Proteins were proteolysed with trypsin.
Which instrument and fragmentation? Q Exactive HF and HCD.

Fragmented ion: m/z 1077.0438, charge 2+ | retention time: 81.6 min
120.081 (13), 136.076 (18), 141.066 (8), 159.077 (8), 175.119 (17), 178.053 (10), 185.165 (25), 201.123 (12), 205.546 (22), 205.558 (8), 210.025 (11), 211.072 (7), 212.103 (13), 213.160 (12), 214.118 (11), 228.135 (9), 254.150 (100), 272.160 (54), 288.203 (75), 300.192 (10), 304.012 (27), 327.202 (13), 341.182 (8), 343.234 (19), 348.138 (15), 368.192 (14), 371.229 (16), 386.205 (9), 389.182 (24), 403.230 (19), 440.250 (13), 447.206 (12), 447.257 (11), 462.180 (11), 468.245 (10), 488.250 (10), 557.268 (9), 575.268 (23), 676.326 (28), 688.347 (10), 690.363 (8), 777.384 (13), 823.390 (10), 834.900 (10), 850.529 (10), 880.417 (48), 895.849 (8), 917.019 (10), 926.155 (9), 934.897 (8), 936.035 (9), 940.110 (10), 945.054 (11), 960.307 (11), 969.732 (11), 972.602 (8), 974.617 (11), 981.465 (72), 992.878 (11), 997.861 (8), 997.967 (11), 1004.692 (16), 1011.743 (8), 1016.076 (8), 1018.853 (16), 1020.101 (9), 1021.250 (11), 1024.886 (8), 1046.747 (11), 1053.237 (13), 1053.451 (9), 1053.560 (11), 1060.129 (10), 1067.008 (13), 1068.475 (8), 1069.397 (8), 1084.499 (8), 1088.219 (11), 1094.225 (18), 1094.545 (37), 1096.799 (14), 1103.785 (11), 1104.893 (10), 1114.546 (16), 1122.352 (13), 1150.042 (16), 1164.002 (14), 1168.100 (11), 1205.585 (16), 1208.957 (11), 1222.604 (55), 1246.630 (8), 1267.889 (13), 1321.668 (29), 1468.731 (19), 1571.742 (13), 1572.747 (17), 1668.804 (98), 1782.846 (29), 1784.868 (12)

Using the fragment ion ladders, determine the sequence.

The precursor, m/z 1077.0438 with charge state 2+, has neutral mass 2152.073 Da.

y-ion ladder, read starting at the C-terminus, from H2O plus a proton (19.018):
y1 175.119: +156.101 = R
y2 288.203: +113.084 = L/I
y3 403.230: +115.027 = D
y 676.326: +273.096 = a gap that may be C(+57.02) + L/I, or S + W (this step gives no order)
y 823.390: +147.064 = F
y 880.417: +57.027 = G
y 981.465: +101.048 = T
y 1094.545: +113.080 = L/I
y 1222.604: +128.059 = Q
y 1321.668: +99.064 = V
y 1468.731: +147.063 = F
y 1571.742: +103.011 = C
y 1668.804: +97.062 = P
y 1782.846: +114.042 = N
Delta (MH+ - last y): 370.23 = unidentified residues

Series: b; read from: N-terminus; start: a proton (1.007):
b2 159.077: +158.070 = a gap that may be A + S, or G + T (this step gives no order)
b3 272.160: +113.083 = L/I
b4 371.229: +99.069 = V

Together the steps give [gap 158.070]LVNPCFVQLTGF[gap 273.096]DLR, with each open stretch written as its mass. Any L could be I.

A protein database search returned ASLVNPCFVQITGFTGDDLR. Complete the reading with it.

Gap 158.070 -> AS (158.069)
Gap 273.096 -> TGD (273.096)
Total: 2152.062 Da calculated, 2152.073 Da from the precursor.

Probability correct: 0.99
Peak annotations: {"imm F": 120.081, "b2-H2O": 141.066, "b2": 159.077, "y1": 175.119, "internal-LV-CO": 185.165, "internal-SL": 201.123, "internal-NP": 212.103, "internal-LV": 213.160, "internal-VN": 214.118, "internal-VQ": 228.135, "b3-H2O": 254.150, "b3": 272.160, "y2": 288.203, "internal-SLV": 300.192, "internal-LVN": 327.202, "a4": 343.234, "internal-PCF": 348.138, "b4": 371.229, "y3-NH3": 386.205, "y3": 403.230, "internal-PCFV": 447.206, "internal-NPCF": 462.180, "b5-NH3": 468.245, "y5-H2O": 557.268, "internal-PCFVQ": 575.268, "y6": 676.326, "internal-PCFVQI": 688.347, "y7": 823.390, "y15^2+": 834.900, "y8": 880.417, "y9": 981.465, "y10": 1094.545, "y11-NH3": 1205.585, "y11": 1222.604, "y12": 1321.668, "y13": 1468.731, "y14": 1571.742, "y14 isotope": 1572.747, "y15": 1668.804, "y16": 1782.846}